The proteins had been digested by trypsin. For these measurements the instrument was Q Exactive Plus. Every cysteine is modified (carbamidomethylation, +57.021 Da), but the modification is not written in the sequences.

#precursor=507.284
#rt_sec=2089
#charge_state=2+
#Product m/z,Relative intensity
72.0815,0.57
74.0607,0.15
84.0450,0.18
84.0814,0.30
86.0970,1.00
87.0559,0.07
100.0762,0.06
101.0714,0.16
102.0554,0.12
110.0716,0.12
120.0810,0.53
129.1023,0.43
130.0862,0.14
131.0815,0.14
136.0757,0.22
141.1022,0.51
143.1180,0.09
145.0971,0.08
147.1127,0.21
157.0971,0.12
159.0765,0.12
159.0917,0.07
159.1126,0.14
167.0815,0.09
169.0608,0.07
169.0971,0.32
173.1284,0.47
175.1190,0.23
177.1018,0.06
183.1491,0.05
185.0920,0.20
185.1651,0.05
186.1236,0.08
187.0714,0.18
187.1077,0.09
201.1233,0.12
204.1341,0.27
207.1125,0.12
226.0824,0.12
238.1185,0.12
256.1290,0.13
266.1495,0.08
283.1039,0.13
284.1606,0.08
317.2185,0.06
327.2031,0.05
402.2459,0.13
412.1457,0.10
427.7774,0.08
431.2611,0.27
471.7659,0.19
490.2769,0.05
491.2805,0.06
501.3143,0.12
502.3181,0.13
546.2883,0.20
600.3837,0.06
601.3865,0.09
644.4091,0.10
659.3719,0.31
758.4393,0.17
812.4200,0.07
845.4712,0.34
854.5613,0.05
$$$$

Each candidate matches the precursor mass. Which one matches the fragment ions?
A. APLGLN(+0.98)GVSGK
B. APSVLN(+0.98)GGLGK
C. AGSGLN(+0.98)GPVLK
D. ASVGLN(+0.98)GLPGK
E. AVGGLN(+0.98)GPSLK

Choice B (APSVLN(+0.98)GGLGK). b and y ions matched: 5 for A, 11 for B, 2 for C, 4 for D and 2 for E.

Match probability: 0.99
Peaks accounted for: 86.0970 imm. L/I, 72.0815 imm. V, 141.1022 a2, 129.1023 y1-H2O, 845.4712 y9, 169.0971 b2, 659.3719 y7, 84.0814 imm. K-NH3, 431.2611 y5, 204.1341 y2, 147.1127 y1, 546.2883 y6, 185.0920 PS internal, 471.7659 y10++, 758.4393 y8, 130.0862 y1-NH3, 256.1290 b3, 157.0971 PS-CO internal, 238.1185 b3-H2O, 187.1077 y2-NH3, 167.0815 PS-H2O internal, 266.1495 PSV-H2O internal, 284.1606 PSV internal, 186.1236 y2-H2O, 317.2185 y3